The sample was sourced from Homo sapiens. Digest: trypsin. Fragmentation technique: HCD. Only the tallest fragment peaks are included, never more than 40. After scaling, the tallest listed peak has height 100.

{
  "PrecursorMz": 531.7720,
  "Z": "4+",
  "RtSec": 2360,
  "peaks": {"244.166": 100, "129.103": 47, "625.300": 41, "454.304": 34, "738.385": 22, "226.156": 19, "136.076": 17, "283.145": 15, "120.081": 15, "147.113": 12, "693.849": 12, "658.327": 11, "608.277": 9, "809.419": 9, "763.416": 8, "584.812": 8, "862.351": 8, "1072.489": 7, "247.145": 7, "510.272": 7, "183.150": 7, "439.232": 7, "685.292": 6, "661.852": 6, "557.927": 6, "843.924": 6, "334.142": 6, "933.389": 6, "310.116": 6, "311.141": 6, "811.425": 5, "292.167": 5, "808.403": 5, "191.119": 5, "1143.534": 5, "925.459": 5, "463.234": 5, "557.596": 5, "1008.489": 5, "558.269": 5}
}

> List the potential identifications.
KYFADLAM[Oxidation]NYKHGDPIPK, 0.99

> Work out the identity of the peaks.
- 120.08: imm. F
- 129.10: y1-18
- 136.08: imm. Y
- 147.11: y1
- 226.16: y2-18
- 244.17: y2
- 283.15: internal-YF-28
- 292.17: b2
- 310.12: internal-HGD
- 311.14: internal-YF
- 334.14: internal-FAD
- 439.23: b3
- 454.30: y4
- 510.27: b4
- 557.60: b14^3+
- 557.93: b14^3+ M+1
- 584.81: y10^2+
- 608.28: b5-17
- 625.30: b5
- 658.33: y11^2+
- 661.85: y12-64^2+
- 693.85: y12^2+
- 738.39: b6
- 763.42: y7
- 809.42: b7